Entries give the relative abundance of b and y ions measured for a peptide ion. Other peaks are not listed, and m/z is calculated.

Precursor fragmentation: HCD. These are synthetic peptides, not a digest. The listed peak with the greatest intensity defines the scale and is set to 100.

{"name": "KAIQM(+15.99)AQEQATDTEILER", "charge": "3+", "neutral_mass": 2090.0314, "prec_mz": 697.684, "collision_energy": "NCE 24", "data": [[175.119, 16, "y1"], [294.662, 7, "b5++"], [304.162, 20, "y2"], [313.223, 21, "b3"], [330.181, 6, "b6++"], [394.210, 16, "b7++"], [417.246, 27, "y3"], [441.282, 9, "b4"], [458.731, 53, "b8++"], [488.751, 12, "y8++"], [522.761, 53, "b9++"], [530.330, 33, "y4"], [558.279, 74, "b10++"], [588.317, 16, "b5"], [608.803, 17, "b11++"], [659.354, 51, "b6"], [659.372, 51, "y5"], [716.840, 18, "b13++"], [716.849, 18, "y12++"], [760.420, 43, "y6"], [781.362, 7, "b14++"], [787.413, 40, "b7"], [875.447, 71, "y7"], [916.456, 34, "b8"], [976.495, 100, "y8"], [1044.514, 20, "b9"], [1047.532, 55, "y9"], [1115.551, 14, "b10"], [1175.590, 13, "y10"]]}

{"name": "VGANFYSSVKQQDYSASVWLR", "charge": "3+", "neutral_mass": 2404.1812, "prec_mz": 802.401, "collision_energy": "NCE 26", "data": [[157.097, 11, "b2"], [175.119, 7, "y1"], [228.134, 10, "b3"], [288.203, 2, "y2"], [342.177, 14, "b4"], [474.282, 14, "y3"], [489.246, 16, "b5"], [491.261, 2, "y8++"], [573.351, 6, "y4"], [591.301, 1, "b11++"], [652.309, 10, "b6"], [655.330, 2, "b12++"], [660.383, 21, "y5"], [676.833, 2, "y11++"], [712.844, 13, "b13++"], [731.420, 21, "y6"], [739.341, 1, "b7"], [740.881, 22, "y12++"], [790.415, 10, "y13++"], [794.376, 7, "b14++"], [818.452, 32, "y7"], [826.373, 2, "b8"], [833.931, 19, "y14++"], [837.892, 1, "b15++"], [873.410, 2, "b16++"], [877.447, 74, "y15++"], [925.441, 2, "b9"], [958.979, 100, "y16++"], [981.515, 20, "y8"], [1032.513, 33, "y17++"], [1089.534, 20, "y18++"], [1096.542, 16, "y9"], [1125.053, 7, "y19++"], [1153.564, 19, "y20++"], [1181.595, 2, "b11"], [1224.601, 7, "y10"], [1352.659, 7, "y11"]]}

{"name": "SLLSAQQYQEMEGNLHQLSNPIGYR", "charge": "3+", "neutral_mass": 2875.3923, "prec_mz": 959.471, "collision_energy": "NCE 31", "data": [[175.119, 18, "y1"], [201.123, 100, "b2"], [314.207, 30, "b3"], [338.182, 5, "y2"], [395.204, 22, "y3"], [401.239, 14, "b4"], [472.277, 5, "b5"], [508.288, 4, "y4"], [592.812, 10, "y10++"], [600.335, 5, "b6"], [605.341, 42, "y5"], [649.354, 3, "y11++"], [706.376, 3, "y12++"], [719.383, 16, "y6"], [728.394, 5, "b7"], [734.886, 12, "y13++"], [799.408, 8, "y14++"], [806.416, 31, "y7"], [864.928, 14, "y15++"], [919.500, 31, "y8"], [929.449, 16, "y16++"], [993.479, 15, "y17++"], [1047.558, 33, "y9"], [1075.010, 20, "y18++"], [1184.617, 27, "y10"], [1203.069, 4, "y20++"], [1238.587, 4, "y21++"], [1282.103, 12, "y22++"], [1297.701, 7, "y11"], [1411.744, 4, "y12"], [1468.766, 10, "y13"], [1597.808, 6, "y14"], [1728.849, 3, "y15"]]}

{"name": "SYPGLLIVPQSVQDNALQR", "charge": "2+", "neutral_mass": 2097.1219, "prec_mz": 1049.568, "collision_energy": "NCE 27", "data": [[175.119, 1, "y1"], [251.103, 1, "b2"], [303.178, 1, "y2"], [405.177, 1, "b4"], [416.262, 1, "y3"], [487.299, 1, "y4"], [518.261, 5, "b5"], [601.342, 4, "y5"], [628.323, 4, "y11++"], [631.345, 8, "b6"], [677.857, 2, "y12++"], [744.429, 9, "b7"], [790.941, 1, "y14++"], [843.497, 8, "b8"], [844.427, 2, "y7"], [924.521, 32, "y17++"], [943.496, 1, "y8"], [1006.052, 1, "y18++"], [1030.528, 3, "y9"], [1158.586, 1, "y10"], [1255.639, 100, "y11"], [1354.707, 28, "y12"], [1467.791, 14, "y13"], [1580.875, 6, "y14"], [1693.960, 1, "y15"], [1750.981, 1, "y16"], [1848.034, 1, "y17"]]}

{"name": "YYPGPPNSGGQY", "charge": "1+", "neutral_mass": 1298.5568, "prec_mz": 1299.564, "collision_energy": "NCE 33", "data": [[310.140, 1, "y2"], [327.134, 3, "b2"], [367.161, 1, "y3"], [424.183, 1, "y4"], [424.187, 1, "b3"], [481.208, 1, "b4"], [511.215, 1, "y5"], [578.261, 1, "b5"], [625.258, 1, "y6"], [722.310, 16, "y7"], [789.357, 1, "b7"], [819.363, 100, "y8"], [876.385, 11, "y9"], [876.389, 11, "b8"], [973.437, 56, "y10"], [1118.490, 1, "b11"], [1136.501, 2, "y11"]]}

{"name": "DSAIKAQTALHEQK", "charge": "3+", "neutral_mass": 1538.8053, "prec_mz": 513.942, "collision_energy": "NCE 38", "data": [[147.113, 72, "y1"], [203.066, 60, "b2"], [258.145, 58, "b5++"], [271.140, 23, "y4++"], [274.103, 41, "b3"], [275.171, 29, "y2"], [387.187, 17, "b4"], [404.214, 31, "y3"], [408.217, 7, "b8++"], [477.754, 7, "y8++"], [500.277, 8, "b10++"], [541.273, 100, "y4"], [568.807, 25, "b11++"], [577.320, 69, "y10++"], [586.320, 20, "b6"], [633.862, 16, "y11++"], [654.357, 53, "y5"], [669.380, 17, "y12++"], [714.378, 16, "b7"], [725.394, 41, "y6"], [815.426, 10, "b8"], [826.442, 51, "y7"], [886.463, 5, "b9"], [954.500, 15, "y8"], [999.547, 5, "b10"], [1025.537, 48, "y9"], [1153.632, 12, "y10"]]}